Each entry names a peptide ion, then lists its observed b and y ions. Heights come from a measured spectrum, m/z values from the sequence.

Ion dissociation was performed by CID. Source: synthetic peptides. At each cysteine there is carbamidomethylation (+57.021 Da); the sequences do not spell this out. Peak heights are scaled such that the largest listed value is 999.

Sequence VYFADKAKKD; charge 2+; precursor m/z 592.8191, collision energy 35
#1 262.140	150 [y2]
#2 263.139	216 [b2]
#3 295.187	3 [y5^2]
#4 352.701	7 [y6^2]
#5 362.687	1 [b6^2]
#6 388.219	13 [y7^2]
#7 390.235	41 [y3]
#8 398.205	1 [b7^2]
#9 410.207	109 [b3]
#10 461.753	694 [y8^2]
#11 481.245	36 [b4]
#12 526.300	999 [b9^2]
#13 543.285	246 [y9^2]
#14 596.271	22 [b5]
#15 704.394	132 [y6]
#16 724.366	43 [b6]
#17 775.431	231 [y7]
#18 795.404	135 [b7]
#19 922.499	420 [y8]
#20 923.499	411 [b8]
#21 1051.594	4 [b9]
#22 1085.563	18 [y9]

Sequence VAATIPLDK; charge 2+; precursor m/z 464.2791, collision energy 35
#1 147.113	7 [y1]
#2 171.113	263 [b2]
#3 242.150	84 [b3]
#4 262.140	16 [y2]
#5 293.184	1 [y5^2]
#6 343.198	77 [b4]
#7 375.224	5 [y3]
#8 379.226	78 [y7^2]
#9 414.745	11 [y8^2]
#10 456.282	132 [b5]
#11 472.277	255 [y4]
#12 553.334	2 [b6]
#13 585.361	173 [y5]
#14 666.419	3 [b7]
#15 686.408	256 [y6]
#16 757.445	999 [y7]
#17 781.445	28 [b8]
#18 828.483	100 [y8]

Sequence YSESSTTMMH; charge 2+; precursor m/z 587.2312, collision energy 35
#1 251.103	369 [b2]
#2 287.117	86 [y2]
#3 310.630	2 [y5^2]
#4 354.146	11 [y6^2]
#5 380.145	111 [b3]
#6 397.662	8 [y7^2]
#7 418.158	210 [y3]
#8 462.184	47 [y8^2]
#9 467.177	240 [b4]
#10 505.700	42 [y9^2]
#11 519.205	365 [y4]
#12 554.209	85 [b5]
#13 620.253	453 [y5]
#14 655.257	43 [b6]
#15 707.285	537 [y6]
#16 756.305	31 [b7]
#17 794.317	999 [y7]
#18 887.345	73 [b8]
#19 923.360	992 [y8]
#20 1010.392	308 [y9]
#21 1018.386	43 [b9]

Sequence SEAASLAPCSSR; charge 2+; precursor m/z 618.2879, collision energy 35
#1 175.119	5 [y1]
#2 217.082	36 [b2]
#3 262.151	34 [y2]
#4 288.119	74 [b3]
#5 339.155	15 [y6^2]
#6 349.183	62 [y3]
#7 359.156	86 [b4]
#8 439.213	26 [y8^2]
#9 446.188	56 [b5]
#10 509.214	72 [y4]
#11 510.251	106 [y10^2]
#12 559.272	266 [b6]
#13 606.266	999 [y5]
#14 630.309	183 [b7]
#15 677.304	685 [y6]
#16 727.362	21 [b8]
#17 790.388	158 [y7]
#18 877.420	207 [y8]
#19 887.393	91 [b9]
#20 948.457	64 [y9]
#21 974.425	54 [b10]
#22 1019.494	40 [y10]
#23 1061.457	27 [b11]
#24 1148.536	4 [y11]

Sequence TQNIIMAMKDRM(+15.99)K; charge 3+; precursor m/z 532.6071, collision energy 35
#1 230.114	85 [b2]
#2 283.142	6 [y4^2]
#3 294.148	6 [y2]
#4 344.156	18 [b3]
#5 347.189	12 [y5^2]
#6 448.228	12 [y7^2]
#7 450.249	28 [y3]
#8 457.241	33 [b4]
#9 513.748	173 [y8^2]
#10 516.272	38 [b9^2]
#11 565.276	25 [y4]
#12 570.290	123 [y9^2]
#13 570.325	123 [b5]
#14 573.786	12 [b10^2]
#15 626.832	124 [y10^2]
#16 651.836	47 [b11^2]
#17 683.854	999 [y11^2]
#18 693.371	10 [y5]
#19 701.365	9 [b6]
#20 725.354	9 [b12^2]
#21 747.883	32 [y12^2]
#22 772.402	5 [b7]
#23 824.412	7 [y6]
#24 895.449	6 [y7]
#25 903.443	4 [b8]
#26 1026.489	2 [y8]
#27 1139.573	1 [y9]
#28 1146.565	1 [b10]
#29 1302.666	1 [b11]

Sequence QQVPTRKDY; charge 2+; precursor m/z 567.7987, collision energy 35
#1 182.081	23 [y1]
#2 257.124	107 [b2]
#3 291.156	10 [y4^2]
#4 297.108	58 [y2]
#5 341.680	1 [y5^2]
#6 356.193	158 [b3]
#7 390.206	309 [y6^2]
#8 419.748	34 [b7^2]
#9 425.203	45 [y3]
#10 439.740	54 [y7^2]
#11 477.262	469 [b8^2]
#12 503.769	33 [y8^2]
#13 554.293	5 [b5]
#14 581.304	21 [y4]
#15 682.352	28 [y5]
#16 710.394	16 [b6]
#17 779.405	999 [y6]
#18 838.489	21 [b7]
#19 878.473	299 [y7]
#20 953.516	27 [b8]
#21 1006.532	1 [y8]

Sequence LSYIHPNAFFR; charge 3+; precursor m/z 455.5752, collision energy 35
#1 175.119	1 [y1]
#2 201.123	90 [b2]
#3 235.132	1 [y3^2]
#4 307.668	2 [b5^2]
#5 322.187	3 [y2]
#6 356.195	1 [b6^2]
#7 364.187	6 [b3]
#8 376.198	95 [y6^2]
#9 444.727	58 [y7^2]
#10 469.256	2 [y3]
#11 477.271	3 [b4]
#12 501.269	117 [y8^2]
#13 522.269	1 [b9^2]
#14 540.293	5 [y4]
#15 582.801	999 [y9^2]
#16 595.803	1 [b10^2]
#17 614.330	26 [b5]
#18 626.317	685 [y10^2]
#19 654.336	2 [y5]
#20 751.389	25 [y6]
#21 825.425	1 [b7]
#22 888.448	3 [y7]

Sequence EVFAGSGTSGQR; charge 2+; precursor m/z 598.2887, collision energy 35
#1 175.119	17 [y1]
#2 229.118	104 [b2]
#3 303.154	32 [y6^2]
#4 303.178	32 [y2]
#5 360.199	170 [y3]
#6 375.180	14 [y8^2]
#7 376.187	122 [b3]
#8 410.699	68 [y9^2]
#9 447.224	401 [b4]
#10 447.231	401 [y4]
#11 484.233	926 [y10^2]
#12 504.245	62 [b5]
#13 533.767	16 [y11^2]
#14 548.279	135 [y5]
#15 591.277	2 [b6]
#16 605.300	483 [y6]
#17 648.299	29 [b7]
#18 692.332	338 [y7]
#19 749.346	999 [b8]
#20 749.354	999 [y8]
#21 820.391	378 [y9]
#22 836.378	32 [b9]
#23 893.400	8 [b10]
#24 967.459	280 [y10]
#25 1021.458	27 [b11]
#26 1066.528	1 [y11]

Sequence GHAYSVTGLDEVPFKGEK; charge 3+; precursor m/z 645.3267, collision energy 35
#1 195.088	121 [b2]
#2 215.098	6 [b4^2]
#3 231.140	2 [y4^2]
#4 266.125	69 [b3]
#5 276.155	19 [y2]
#6 304.674	1 [y5^2]
#7 308.148	5 [b6^2]
#8 333.177	50 [y3]
#9 353.200	73 [y6^2]
#10 387.182	36 [b8^2]
#11 402.734	98 [y7^2]
#12 429.188	31 [b4]
#13 443.725	27 [b9^2]
#14 461.272	38 [y4]
#15 467.256	50 [y8^2]
#16 501.238	28 [b10^2]
#17 516.220	34 [b5]
#18 524.769	30 [y9^2]
#19 581.311	53 [y10^2]
#20 608.340	25 [y5]
#21 615.289	103 [b6]
#22 615.293	103 [b12^2]
#23 660.346	48 [y12^2]
#24 705.393	582 [y6]
#25 709.880	15 [y13^2]
#26 716.336	69 [b7]
#27 753.396	87 [y14^2]
#28 773.358	80 [b8]
#29 801.402	26 [b15^2]
#30 804.461	110 [y7]
#31 829.912	24 [b16^2]
#32 834.928	368 [y15^2]
#33 870.446	999 [y16^2]
#34 886.442	60 [b9]
#35 894.434	42 [b17^2]
#36 933.504	77 [y8]
#37 938.976	16 [y17^2]
#38 1001.469	45 [b10]
#39 1048.531	79 [y9]
#40 1130.511	139 [b11]
#41 1161.615	11 [y10]
#42 1218.636	13 [y11]
#43 1229.580	37 [b12]
#44 1319.684	16 [y12]
#45 1505.785	3 [y14]

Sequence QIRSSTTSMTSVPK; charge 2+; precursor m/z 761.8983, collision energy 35
#1 242.150	4 [b2]
#2 244.166	249 [y2]
#3 343.234	41 [y3]
#4 375.197	32 [y7^2]
#5 398.251	21 [b3]
#6 430.266	39 [y4]
#7 431.225	45 [b8^2]
#8 476.244	36 [y9^2]
#9 485.283	32 [b4]
#10 496.745	46 [b9^2]
#11 531.314	47 [y5]
#12 547.269	93 [b10^2]
#13 563.276	103 [y11^2]
#14 640.319	51 [b12^2]
#15 641.327	34 [y12^2]
#16 662.354	59 [y6]
#17 673.363	58 [b6]
#18 688.846	74 [b13^2]
#19 749.386	47 [y7]
#20 774.410	35 [b7]
#21 850.434	15 [y8]
#22 861.442	71 [b8]
#23 951.482	52 [y9]
#24 992.483	73 [b9]
#25 1038.514	18 [y10]
#26 1093.531	62 [b10]
#27 1125.546	28 [y11]
#28 1180.563	55 [b11]
#29 1279.631	999 [b12]
#30 1281.647	17 [y12]
#31 1376.684	18 [b13]
#32 1394.731	18 [y13]

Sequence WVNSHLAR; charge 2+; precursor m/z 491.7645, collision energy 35
#1 175.119	30 [y1]
#2 246.156	60 [y2]
#3 248.653	18 [y4^2]
#4 286.155	140 [b2]
#5 292.169	5 [y5^2]
#6 349.191	176 [y6^2]
#7 359.240	81 [y3]
#8 369.190	2 [b6^2]
#9 398.725	105 [y7^2]
#10 400.198	50 [b3]
#11 487.230	1 [b4]
#12 496.299	28 [y4]
#13 583.331	150 [y5]
#14 624.289	36 [b5]
#15 697.374	999 [y6]
#16 737.373	57 [b6]
#17 796.442	81 [y7]
#18 808.410	48 [b7]

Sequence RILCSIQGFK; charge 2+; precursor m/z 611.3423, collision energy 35
#1 270.192	60 [b2]
#2 294.181	270 [y2]
#3 340.192	24 [y6^2]
#4 351.203	534 [y3]
#5 372.215	31 [b6^2]
#6 383.277	169 [b3]
#7 420.208	31 [y7^2]
#8 436.245	75 [b7^2]
#9 464.755	300 [b8^2]
#10 476.750	14 [y8^2]
#11 479.261	314 [y4]
#12 533.292	29 [y9^2]
#13 538.289	100 [b9^2]
#14 543.307	219 [b4]
#15 592.345	176 [y5]
#16 630.339	298 [b5]
#17 679.377	127 [y6]
#18 743.423	864 [b6]
#19 839.408	177 [y7]
#20 871.482	923 [b7]
#21 928.503	999 [b8]
#22 952.492	160 [y8]
#23 1065.576	188 [y9]
#24 1075.572	962 [b9]